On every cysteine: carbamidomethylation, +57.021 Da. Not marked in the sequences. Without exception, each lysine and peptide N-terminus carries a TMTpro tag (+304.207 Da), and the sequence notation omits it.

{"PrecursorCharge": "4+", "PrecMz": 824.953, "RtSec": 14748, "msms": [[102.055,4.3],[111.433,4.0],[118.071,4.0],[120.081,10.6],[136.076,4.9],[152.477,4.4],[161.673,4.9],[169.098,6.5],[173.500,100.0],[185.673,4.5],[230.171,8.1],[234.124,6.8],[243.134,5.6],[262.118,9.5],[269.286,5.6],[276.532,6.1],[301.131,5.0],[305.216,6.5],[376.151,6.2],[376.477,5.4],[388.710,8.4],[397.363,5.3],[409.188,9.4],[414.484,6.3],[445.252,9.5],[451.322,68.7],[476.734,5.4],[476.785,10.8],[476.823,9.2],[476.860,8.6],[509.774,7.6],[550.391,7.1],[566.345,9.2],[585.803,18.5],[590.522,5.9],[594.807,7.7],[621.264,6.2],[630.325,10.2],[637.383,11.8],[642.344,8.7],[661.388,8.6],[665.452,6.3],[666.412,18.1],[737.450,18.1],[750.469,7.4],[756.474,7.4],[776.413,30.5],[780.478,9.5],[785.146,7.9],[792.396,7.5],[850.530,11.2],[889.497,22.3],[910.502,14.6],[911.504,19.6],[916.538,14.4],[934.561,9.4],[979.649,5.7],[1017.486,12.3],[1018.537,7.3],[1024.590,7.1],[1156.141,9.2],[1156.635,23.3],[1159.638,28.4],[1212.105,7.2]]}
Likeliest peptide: EQVDLETSAVQSETVPASASLLASQK (confidence 0.90)
Calculated mass: 3295.7644 Da
Matched intensity: 26%
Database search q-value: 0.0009
Source protein: Poly(A) polymerase alpha (Papola, Q61183)
Protein positions: 684-709
Organism: Mus musculus
Measured neutral mass: 3295.783 Da
Order not fixed by the main ion series: E1-V3, T7-L21, S24-Q25
Fragment assignments:
102.055	imm E
305.216	tag ion
451.322	y1
661.388	b3
666.412	y3
737.450	y4
776.413	b4
850.530	y5
889.497	b5
1018.537	b6

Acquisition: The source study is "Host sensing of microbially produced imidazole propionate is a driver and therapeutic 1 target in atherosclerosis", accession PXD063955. The origin of the sample is Mus musculus. Proteins were proteolysed with trypsin. The spectra come from Orbitrap Fusion, and fragmentation was by HCD.